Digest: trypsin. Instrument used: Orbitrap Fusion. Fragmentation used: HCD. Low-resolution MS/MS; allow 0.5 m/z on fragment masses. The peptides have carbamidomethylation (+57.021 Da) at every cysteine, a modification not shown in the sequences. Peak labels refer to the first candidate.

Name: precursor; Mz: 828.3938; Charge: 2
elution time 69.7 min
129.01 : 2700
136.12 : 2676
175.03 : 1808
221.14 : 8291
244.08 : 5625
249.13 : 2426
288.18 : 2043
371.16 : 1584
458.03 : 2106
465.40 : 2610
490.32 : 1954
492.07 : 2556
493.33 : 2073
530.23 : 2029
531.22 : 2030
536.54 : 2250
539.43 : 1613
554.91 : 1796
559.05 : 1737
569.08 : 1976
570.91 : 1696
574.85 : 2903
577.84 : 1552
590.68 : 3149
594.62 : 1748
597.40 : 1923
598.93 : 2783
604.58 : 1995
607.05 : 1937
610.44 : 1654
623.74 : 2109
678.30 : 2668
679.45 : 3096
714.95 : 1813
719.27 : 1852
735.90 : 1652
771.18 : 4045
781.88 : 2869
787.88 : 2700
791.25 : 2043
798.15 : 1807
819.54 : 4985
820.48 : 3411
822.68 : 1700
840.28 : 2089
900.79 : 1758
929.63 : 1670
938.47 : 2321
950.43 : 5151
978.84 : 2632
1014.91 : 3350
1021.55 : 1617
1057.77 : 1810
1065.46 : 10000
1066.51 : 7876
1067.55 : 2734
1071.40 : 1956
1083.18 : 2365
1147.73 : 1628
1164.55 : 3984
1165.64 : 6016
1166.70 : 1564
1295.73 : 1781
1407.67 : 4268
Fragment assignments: 175.03: y1, 288.18: y2, 490.32: y4, 950.43: y8, 1065.46: y9, 1164.55: y10, 1407.67: y12, 249.13: b2, 492.07: b4, 938.47: b8, 221.14: a2, 678.30: a6, 1066.51: y9 M+1
Call: TFNEVDMTEVMALR (confidence 99%)
Theoretical neutral mass: 1654.7695 Da | Error: +2.2 ppm | Bond coverage: 8 of 13 | Precursor neutral mass: 1654.773 Da | Specificity: one end was not made by the enzyme | Order not fixed by the main ion series: T1-F2, N3-E4, M7-T8, E9-V10, M11-A12